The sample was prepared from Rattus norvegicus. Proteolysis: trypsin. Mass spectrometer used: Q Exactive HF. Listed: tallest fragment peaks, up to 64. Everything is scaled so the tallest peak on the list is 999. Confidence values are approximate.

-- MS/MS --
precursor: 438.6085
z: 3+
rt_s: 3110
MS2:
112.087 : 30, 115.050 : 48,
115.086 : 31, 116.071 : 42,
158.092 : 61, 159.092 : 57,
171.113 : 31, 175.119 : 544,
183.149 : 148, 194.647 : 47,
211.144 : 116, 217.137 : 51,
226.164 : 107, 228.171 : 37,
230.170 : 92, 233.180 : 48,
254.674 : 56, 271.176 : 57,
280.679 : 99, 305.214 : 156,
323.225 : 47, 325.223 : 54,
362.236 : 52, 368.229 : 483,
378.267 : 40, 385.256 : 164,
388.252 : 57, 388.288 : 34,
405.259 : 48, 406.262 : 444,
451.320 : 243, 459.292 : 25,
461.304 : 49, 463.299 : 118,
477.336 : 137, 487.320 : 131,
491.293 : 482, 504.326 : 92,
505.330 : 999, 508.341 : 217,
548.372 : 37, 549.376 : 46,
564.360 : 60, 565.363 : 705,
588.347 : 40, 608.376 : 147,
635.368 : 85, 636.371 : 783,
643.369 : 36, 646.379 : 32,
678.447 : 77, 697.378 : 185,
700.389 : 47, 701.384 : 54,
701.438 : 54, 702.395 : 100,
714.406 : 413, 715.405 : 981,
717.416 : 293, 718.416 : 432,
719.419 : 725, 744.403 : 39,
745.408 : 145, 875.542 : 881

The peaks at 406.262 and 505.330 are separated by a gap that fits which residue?
The step is 99.068; valine (V) has residue mass 99.068 and matches it.

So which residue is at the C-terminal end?
Residue: lysine (K).

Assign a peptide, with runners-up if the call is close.
[TMTpro]-TVMIGGK[TMTpro]
Chance of being right: 99%

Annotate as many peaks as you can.
* 226.16 = y1++
* 254.67 = y2++
* 305.21 = intact tag
* 378.27 = a1
* 406.26 = b1
* 451.32 = y1
* 477.34 = a2
* 487.32 = b2-H2O
* 505.33 = b2
* 508.34 = y2
* 565.36 = y3
* 608.38 = a3
* 636.37 = b3
* 678.45 = y4

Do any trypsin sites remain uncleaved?
None.

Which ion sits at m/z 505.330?
m/z 505.330: b2, the first 2 residues (TV), charge 1+.